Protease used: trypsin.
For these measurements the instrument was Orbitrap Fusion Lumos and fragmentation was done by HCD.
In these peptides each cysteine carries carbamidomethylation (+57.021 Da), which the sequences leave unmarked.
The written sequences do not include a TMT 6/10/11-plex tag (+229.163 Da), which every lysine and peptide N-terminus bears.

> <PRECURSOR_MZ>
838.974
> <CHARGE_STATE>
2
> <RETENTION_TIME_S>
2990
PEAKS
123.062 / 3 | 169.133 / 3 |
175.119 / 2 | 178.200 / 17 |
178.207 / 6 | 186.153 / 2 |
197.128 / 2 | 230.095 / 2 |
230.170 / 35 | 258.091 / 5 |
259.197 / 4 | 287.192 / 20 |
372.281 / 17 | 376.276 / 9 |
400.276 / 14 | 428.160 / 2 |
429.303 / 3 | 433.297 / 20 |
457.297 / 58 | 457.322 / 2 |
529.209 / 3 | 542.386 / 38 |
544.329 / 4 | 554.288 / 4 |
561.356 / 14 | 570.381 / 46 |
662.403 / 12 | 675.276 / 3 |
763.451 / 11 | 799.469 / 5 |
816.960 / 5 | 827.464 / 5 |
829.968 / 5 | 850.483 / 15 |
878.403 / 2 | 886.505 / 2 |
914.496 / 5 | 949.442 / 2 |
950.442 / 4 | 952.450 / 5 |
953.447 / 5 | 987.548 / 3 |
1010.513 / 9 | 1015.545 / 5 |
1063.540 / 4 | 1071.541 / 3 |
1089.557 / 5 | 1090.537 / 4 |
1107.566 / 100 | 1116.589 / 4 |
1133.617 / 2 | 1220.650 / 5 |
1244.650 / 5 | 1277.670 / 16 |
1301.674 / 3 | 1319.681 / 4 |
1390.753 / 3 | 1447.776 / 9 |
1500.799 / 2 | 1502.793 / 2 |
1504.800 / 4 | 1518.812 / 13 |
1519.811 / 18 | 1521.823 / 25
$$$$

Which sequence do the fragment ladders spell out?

Precursor neutral mass is 1675.933 Da (m/z 838.974, charge state 2+).

y series read C-terminus first; origin at water plus a proton (19.018):
y1 376.276: +357.258 = K(+229.16)
y2 433.297: +57.021 = G
y3 561.356: +128.059 = Q
y4 662.403: +101.047 = T
y5 763.451: +101.048 = T
y6 850.483: +87.032 = S
y7 1010.513: +160.030 = C(+57.02)
y8 1107.566: +97.053 = P
y9 1220.650: +113.084 = L/I
y10 1277.670: +57.020 = G
y11 1390.753: +113.083 = L/I
The whole peptide (MH+) lies 286.19 above the last y ion, matching G with the terminal +229.16

Reading the b ions from the N-terminus, with a proton (1.007) as the start:
b1 287.192: +286.185 = G with the terminal +229.16
b2 400.276: +113.084 = L/I
b3 457.297: +57.021 = G
b4 570.381: +113.084 = L/I
b6 827.464: +257.083 = perhaps C(+57.02) + P, or E + Q (order unknown)
b7 914.496: +87.032 = S
b8 1015.545: +101.049 = T
b9 1116.589: +101.044 = T
b10 1244.650: +128.061 = Q
b11 1301.674: +57.024 = G
From: last b ion; to: whole peptide (MH+ - H2O); difference: 357.26 = K(+229.16)

The peptide that matches is GIGLPCSTTQGK, with a calculated mass of 1675.933 Da. The mass differences alone cannot distinguish L from I.

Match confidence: very strong
Explained peaks: 230.095 (int(PC-CO)), 230.170 (whole tag), 258.091 (int(PC)), 259.197 (a1), 287.192 (b1), 372.281 (a2), 376.276 (y1), 400.276 (b2), 429.303 (a3), 433.297 (y2), 457.297 (b3), 542.386 (a4), 544.329 (y3-NH3), 554.288 (y8++), 561.356 (y3), 570.381 (b4), 662.403 (y4), 675.276 (int(PCSTTQ)), 763.451 (y5), 799.469 (a6), 827.464 (b6), 829.968 (precursor-H2O++), 850.483 (y6), 886.505 (a7), 914.496 (b7), 987.548 (a8), 1010.513 (y7), 1015.545 (b8), 1089.557 (y8-H2O), 1090.537 (y8-NH3), 1107.566 (y8), 1116.589 (b9), 1220.650 (y9), 1244.650 (b10), 1277.670 (y10), 1301.674 (b11), 1390.753 (y11)